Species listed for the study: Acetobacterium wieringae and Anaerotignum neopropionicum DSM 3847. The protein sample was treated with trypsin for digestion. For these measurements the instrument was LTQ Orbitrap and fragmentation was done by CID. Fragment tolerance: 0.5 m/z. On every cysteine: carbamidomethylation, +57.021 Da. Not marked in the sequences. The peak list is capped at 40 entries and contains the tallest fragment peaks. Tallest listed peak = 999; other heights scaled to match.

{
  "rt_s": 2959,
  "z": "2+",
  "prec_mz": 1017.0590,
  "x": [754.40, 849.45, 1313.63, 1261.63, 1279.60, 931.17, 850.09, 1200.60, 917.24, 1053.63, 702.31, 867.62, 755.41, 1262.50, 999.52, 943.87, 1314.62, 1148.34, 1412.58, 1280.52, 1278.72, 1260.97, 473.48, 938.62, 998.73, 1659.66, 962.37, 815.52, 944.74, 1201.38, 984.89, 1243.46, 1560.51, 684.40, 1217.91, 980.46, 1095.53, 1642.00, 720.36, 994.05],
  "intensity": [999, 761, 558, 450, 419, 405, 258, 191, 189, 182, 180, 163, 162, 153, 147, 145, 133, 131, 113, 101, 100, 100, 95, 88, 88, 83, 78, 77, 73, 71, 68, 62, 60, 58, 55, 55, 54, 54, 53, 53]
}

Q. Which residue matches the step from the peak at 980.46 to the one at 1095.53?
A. Spacing 115.07 -> aspartate (D), residue mass 115.03.

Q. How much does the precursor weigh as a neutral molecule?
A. 2032.103 Da, calculated as (m/z − 1.00728) × 2.

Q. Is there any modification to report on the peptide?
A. Yes: oxidation on M9.

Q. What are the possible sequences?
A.
* ATYPSTVLM[Oxidation]DAIPALVAGVK - 0.99

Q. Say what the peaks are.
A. 754.40 [y8], 849.45 [y17++ or y9-H2O], 1313.63 [y13], 1261.63 [b12-H2O], 1279.60 [b12], 931.17 [y18++], 1200.60 [y12], 1053.63 [y11], 702.31 [b7-H2O], 867.62 [y9], 755.41 [y8 13C], 1262.50 [b12-H2O 13C], 1314.62 [y13 13C], 1148.34 [b11-H2O], 1412.58 [y14], 1280.52 [b12 13C], 473.48 [y5], 938.62 [y10], 1659.66 [b16], 962.37 [b9-H2O], 815.52 [b8-H2O], 980.46 [b9], 1095.53 [b10], 1642.00 [b16-H2O], 720.36 [b7]

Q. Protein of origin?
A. Histidinol dehydrogenase (hisD, A0A1F2PH36, Acetobacterium wieringae), residues 130 to 149.

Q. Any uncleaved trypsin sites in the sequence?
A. The peptide contains none.

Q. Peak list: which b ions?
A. b7, b9, b10, b12 and b16.

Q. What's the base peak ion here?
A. The ion y8 gives the peak at m/z 754.40; it corresponds to the last 8 residues (PALVAGVK), charge 1+.